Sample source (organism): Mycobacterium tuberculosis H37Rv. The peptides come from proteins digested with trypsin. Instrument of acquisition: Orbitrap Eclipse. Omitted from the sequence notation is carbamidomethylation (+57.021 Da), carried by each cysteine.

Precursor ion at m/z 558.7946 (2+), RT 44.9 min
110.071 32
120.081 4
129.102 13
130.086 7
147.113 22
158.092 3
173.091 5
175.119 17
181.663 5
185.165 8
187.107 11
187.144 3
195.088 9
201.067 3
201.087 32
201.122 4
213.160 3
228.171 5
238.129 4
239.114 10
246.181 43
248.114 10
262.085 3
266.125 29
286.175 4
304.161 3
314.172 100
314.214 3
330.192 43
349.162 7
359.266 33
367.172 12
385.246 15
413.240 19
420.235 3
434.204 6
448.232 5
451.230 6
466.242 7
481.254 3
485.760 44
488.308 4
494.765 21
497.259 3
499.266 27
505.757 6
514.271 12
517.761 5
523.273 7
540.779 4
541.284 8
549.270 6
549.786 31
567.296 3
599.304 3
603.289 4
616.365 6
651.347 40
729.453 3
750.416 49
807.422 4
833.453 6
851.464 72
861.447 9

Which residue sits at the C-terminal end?
R (arginine).

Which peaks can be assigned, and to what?
110.071 (Imm-H); 120.081 (Imm-F); 158.092 (y1-NH3); 175.119 (y1); 195.088 (internal GH); 201.122 (internal TV); 238.129 (a3); 239.114 (internal HT); 248.114 (b3-H2O); 266.125 (b3); 304.161 (y2); 349.162 (b4-H2O); 367.172 (b4); 434.204 (y3-NH3); 448.232 (b5-H2O); 451.230 (y3); 466.242 (b5); 485.760 (y8-H2O++); 494.765 (y8++); 514.271 (y9-H2O++); 523.273 (y9++); 549.786 (precursor-H2O++); 567.296 (b6); 651.347 (y5); 750.416 (y6); 833.453 (y7-H2O); 851.464 (y7)

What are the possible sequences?
AGHTVTVFER - 99%